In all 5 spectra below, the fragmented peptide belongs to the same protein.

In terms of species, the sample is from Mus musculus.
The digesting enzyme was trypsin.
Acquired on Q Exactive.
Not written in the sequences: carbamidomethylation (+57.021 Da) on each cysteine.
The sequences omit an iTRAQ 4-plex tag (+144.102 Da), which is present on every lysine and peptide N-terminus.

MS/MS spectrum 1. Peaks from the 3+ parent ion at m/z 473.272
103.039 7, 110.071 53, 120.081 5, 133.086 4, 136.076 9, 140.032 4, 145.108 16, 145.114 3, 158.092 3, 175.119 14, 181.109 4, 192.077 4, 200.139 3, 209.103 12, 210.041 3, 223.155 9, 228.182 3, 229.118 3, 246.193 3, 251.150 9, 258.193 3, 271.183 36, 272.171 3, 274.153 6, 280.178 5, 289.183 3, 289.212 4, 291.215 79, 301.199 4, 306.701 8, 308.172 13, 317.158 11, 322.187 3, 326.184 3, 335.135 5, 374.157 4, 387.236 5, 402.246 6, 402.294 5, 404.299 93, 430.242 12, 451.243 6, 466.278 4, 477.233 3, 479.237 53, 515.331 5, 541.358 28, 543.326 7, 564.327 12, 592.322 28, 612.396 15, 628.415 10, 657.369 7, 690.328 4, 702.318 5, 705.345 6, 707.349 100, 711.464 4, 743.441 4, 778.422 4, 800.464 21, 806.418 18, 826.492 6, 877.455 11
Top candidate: YGNIDVAHLK
Confidence in the match: firm, 99%
Also possible: none found
Identified fragments:
  291.215 y1 +K
  404.299 y2 +L
  541.358 y3 +H
  271.183 y3(2+)
  612.396 y4 +A
  306.701 y4(2+)
  711.464 y5 +V
  826.492 y6 +D
  308.172 b1 +Y
  479.237 b3 +GN
  592.322 b4 +I
  707.349 b5 +D
  806.418 b6 +V
  877.455 b7 +A
  690.328 b5-NH3
  280.178 a1
  451.243 a3
  564.327 a4
  778.422 a6
  181.109 internal AH-CO
  209.103 internal AH
  223.155 internal HL-CO
  229.118 internal ID
  251.150 internal HL
  322.187 internal AHL
  110.071 H immonium
  136.076 Y immonium
  145.108 intact tag

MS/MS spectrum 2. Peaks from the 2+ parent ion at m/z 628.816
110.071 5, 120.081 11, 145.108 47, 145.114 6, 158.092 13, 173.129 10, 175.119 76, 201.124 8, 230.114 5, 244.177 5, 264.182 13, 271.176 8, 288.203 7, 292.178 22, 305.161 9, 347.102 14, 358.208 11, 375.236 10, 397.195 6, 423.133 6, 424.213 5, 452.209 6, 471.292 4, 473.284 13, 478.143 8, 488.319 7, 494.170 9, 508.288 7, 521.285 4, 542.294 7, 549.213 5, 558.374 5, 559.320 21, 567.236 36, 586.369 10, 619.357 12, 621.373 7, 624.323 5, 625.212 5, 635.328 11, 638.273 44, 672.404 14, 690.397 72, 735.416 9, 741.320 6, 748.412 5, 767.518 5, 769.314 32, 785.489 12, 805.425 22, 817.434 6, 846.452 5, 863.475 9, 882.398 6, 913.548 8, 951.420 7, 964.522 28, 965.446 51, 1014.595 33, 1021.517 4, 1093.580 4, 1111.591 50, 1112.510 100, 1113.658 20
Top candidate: FCDAMISIR
Confidence in the match: firm, 99%
Also possible: none found
Identified fragments:
  175.119 y1 +R
  288.203 y2 +I
  375.236 y3 +S
  488.319 y4 +I
  619.357 y5 +M
  690.397 y6 +A
  805.425 y7 +D
  965.446 y8 +C
  292.178 b1 +F
  452.209 b2 +C
  567.236 b3 +D
  638.273 b4 +A
  769.314 b5 +M
  882.398 b6 +I
  158.092 y1-NH3
  271.176 y2-NH3
  358.208 y3-NH3
  471.292 y4-NH3
  951.420 b7-H2O
  264.182 a1
  424.213 a2
  741.320 a5
  173.129 internal IS-CO
  201.124 internal IS
  347.102 internal CDA
  478.143 internal CDAM
  120.081 F immonium
  145.108 intact tag

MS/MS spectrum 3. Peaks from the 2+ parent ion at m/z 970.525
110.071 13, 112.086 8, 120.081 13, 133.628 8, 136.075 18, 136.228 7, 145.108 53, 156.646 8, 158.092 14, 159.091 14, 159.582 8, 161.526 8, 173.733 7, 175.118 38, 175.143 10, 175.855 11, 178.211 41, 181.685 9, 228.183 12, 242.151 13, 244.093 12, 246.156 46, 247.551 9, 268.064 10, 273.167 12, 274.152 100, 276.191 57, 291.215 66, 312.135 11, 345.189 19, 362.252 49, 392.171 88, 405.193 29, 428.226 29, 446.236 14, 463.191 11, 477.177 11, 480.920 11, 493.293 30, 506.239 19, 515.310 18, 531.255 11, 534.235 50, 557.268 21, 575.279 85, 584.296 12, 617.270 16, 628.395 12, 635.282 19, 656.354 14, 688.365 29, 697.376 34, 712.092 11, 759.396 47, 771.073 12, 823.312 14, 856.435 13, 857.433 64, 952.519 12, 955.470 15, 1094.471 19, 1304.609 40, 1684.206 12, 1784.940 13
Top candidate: EATEIAILNANYMAK
Confidence in the match: firm, 99%
Also possible: none found
Identified fragments:
  291.215 y1 +K
  362.252 y2 +A
  493.293 y3 +M
  656.354 y4 +Y
  955.470 y7 +NAN
  274.152 b1 +E
  345.189 b2 +A
  446.236 b3 +T
  575.279 b4 +E
  688.365 b5 +I
  759.396 b6 +A
  428.226 b3-H2O
  557.268 b4-H2O
  246.156 a1
  463.191 internal NANY
  136.075 Y immonium
  145.108 intact tag

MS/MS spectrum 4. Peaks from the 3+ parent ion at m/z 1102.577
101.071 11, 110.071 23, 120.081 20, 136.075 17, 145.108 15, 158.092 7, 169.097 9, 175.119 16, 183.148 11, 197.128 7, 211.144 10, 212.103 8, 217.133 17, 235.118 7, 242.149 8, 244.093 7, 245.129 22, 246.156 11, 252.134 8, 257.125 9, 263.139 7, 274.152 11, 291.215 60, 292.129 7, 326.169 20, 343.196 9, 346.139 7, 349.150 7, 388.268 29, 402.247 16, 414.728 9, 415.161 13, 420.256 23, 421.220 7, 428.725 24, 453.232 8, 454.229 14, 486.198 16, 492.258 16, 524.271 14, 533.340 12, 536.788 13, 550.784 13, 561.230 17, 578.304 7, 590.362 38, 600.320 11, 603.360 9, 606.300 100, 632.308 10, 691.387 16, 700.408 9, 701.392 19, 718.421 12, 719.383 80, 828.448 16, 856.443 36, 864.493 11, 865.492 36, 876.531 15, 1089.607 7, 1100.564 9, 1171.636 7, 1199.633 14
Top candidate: EFANIHPFVPLDQAQGYQQLFQGLEK
Confidence in the match: firm, 99%
Also possible: none found
Identified fragments:
  291.215 y1 +K
  420.256 y2 +E
  533.340 y3 +L
  590.362 y4 +G
  718.421 y5 +Q
  865.492 y6 +F
  274.152 b1 +E
  421.220 b2 +F
  492.258 b3 +A
  606.300 b4 +N
  719.383 b5 +I
  856.443 b6 +H
  428.725 b6(2+)
  1100.564 b8 +PF
  550.784 b8(2+)
  1199.633 b9 +V
  600.320 b9(2+)
  402.247 y2-H2O
  700.408 y5-H2O
  701.392 y5-NH3
  1089.607 y8-NH3
  246.156 a1
  578.304 a4
  691.387 a5
  828.448 a6
  1171.636 a9
  183.148 internal PL-CO
  197.128 internal VP
  211.144 internal PL
  217.133 internal PF-CO
  235.118 internal HP
  242.149 internal QL
  244.093 internal DQ
  245.129 internal PF
  257.125 internal QQ
  292.129 internal YQ
  326.169 internal PLD
  349.150 internal QGY
  454.229 internal PLDQ
  101.071 Q immonium
  110.071 H immonium
  120.081 F immonium
  136.075 Y immonium
  145.108 intact tag

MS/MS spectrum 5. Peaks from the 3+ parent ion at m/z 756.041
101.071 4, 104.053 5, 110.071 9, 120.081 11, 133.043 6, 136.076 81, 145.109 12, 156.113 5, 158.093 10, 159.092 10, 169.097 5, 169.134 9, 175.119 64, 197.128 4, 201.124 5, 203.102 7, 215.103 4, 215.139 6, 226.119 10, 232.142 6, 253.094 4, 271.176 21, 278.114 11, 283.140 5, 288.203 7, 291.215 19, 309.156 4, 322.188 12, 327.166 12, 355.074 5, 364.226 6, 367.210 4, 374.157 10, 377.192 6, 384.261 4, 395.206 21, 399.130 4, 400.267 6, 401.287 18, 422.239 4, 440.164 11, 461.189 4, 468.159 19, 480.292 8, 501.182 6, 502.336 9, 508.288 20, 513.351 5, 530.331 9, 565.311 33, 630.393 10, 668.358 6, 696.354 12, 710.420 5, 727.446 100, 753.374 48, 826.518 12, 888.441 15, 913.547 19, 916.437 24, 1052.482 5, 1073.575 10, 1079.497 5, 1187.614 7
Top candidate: SYIGMGYYNCSVPQTILR
Confidence in the match: firm, 99%
Also possible: none found
Identified fragments:
  175.119 y1 +R
  288.203 y2 +L
  401.287 y3 +I
  502.336 y4 +T
  630.393 y5 +Q
  727.446 y6 +P
  364.226 y6(2+)
  826.518 y7 +V
  913.547 y8 +S
  1073.575 y9 +C
  1187.614 y10 +N
  232.142 b1 +S
  395.206 b2 +Y
  508.288 b3 +I
  565.311 b4 +G
  696.354 b5 +M
  753.374 b6 +G
  916.437 b7 +Y
  1079.497 b8 +Y
  158.093 y1-NH3
  271.176 y2-NH3
  384.261 y3-NH3
  710.420 y6-NH3
  377.192 b2-H2O
  367.210 a2
  480.292 a3
  668.358 a5
  888.441 a7
  169.134 internal VP-CO
  197.128 internal VP
  215.139 internal TI
  226.119 internal PQ
  278.114 internal YN
  309.156 internal PQT-H2O
  327.166 internal PQT
  101.071 Q immonium
  104.053 M immonium
  133.043 C(cam) immonium
  136.076 Y immonium
  145.109 intact tag

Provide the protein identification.
Glycine dehydrogenase (decarboxylating), mitochondrial (Gldc, Q91W43).

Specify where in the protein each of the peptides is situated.
SYIGMGYYNCSVPQTILR (137-154), EFANIHPFVPLDQAQGYQQLFQGLEK (580-605), YGNIDVAHLK (678-687), EATEIAILNANYMAK (833-847), FCDAMISIR (924-932).

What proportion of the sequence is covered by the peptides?
They account for 78 of the protein's 1025 residues (8%).